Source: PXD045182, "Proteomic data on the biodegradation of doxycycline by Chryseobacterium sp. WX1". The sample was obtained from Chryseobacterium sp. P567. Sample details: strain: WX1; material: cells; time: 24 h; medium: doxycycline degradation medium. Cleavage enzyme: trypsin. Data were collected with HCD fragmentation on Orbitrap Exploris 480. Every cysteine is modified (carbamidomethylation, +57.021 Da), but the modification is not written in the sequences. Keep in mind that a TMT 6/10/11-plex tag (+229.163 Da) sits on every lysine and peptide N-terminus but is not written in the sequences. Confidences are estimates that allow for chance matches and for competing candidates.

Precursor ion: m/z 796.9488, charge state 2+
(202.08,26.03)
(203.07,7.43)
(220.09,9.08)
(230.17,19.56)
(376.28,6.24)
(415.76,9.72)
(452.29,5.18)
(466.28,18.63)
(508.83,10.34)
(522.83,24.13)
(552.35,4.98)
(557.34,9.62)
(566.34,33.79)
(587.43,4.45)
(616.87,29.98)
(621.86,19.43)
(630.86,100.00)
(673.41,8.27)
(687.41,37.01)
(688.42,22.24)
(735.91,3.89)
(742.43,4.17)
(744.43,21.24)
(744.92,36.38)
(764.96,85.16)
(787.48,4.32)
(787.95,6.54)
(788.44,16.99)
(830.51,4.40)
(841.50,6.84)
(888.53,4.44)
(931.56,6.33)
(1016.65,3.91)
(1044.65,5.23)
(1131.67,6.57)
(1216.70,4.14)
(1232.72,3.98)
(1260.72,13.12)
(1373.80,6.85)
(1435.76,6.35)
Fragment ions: 764.96: prec-CH4SO²⁺ | 688.42: y4 | 230.17: whole tag | 788.44: prec-NH3²⁺ | 841.50: b7-CH4SO | 787.95: prec-H2O²⁺ | 376.28: y1 | 888.53: y6 | 787.48: y5 | 742.43: b6-CH4SO | 1216.70: y10
Proposed sequence: M[Oxidation]GIGTTVPTNK
Chance of being right: 65%